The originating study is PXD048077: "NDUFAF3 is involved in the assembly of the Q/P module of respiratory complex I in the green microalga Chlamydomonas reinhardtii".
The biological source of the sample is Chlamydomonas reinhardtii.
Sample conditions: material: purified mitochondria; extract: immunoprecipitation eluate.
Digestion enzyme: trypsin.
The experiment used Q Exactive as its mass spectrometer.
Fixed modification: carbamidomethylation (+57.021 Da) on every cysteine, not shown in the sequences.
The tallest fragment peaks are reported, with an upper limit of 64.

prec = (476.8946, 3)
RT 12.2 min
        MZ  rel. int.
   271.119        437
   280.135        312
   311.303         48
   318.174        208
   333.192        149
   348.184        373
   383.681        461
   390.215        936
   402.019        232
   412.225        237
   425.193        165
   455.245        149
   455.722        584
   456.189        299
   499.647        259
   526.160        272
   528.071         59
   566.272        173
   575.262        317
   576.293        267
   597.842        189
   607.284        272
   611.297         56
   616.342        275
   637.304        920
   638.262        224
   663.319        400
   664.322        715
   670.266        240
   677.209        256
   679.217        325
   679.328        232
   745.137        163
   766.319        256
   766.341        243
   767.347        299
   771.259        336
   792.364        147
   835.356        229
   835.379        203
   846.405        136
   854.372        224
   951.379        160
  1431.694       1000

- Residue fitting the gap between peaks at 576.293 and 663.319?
  The match is serine (S): gap 87.026, residue mass 87.032.

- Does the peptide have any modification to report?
  No, there is none to report.

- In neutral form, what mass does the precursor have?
  By the relation M = (m/z − 1.00728) × 3, M is 1427.662 Da.

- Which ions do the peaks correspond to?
  y3 (333.192) | y4 (390.215) | y5 (576.293) | y6 (663.319) | y7 (792.364) | y13^2 (679.328) | b6 (566.272) | b7 (637.304) | b8 (766.341) | b8^2 (383.681) | y5-NH3^2 (280.135) | b9-H2O (835.379)

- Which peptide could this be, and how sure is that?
  AGHQTAAESWGTGR
P(correct): 99%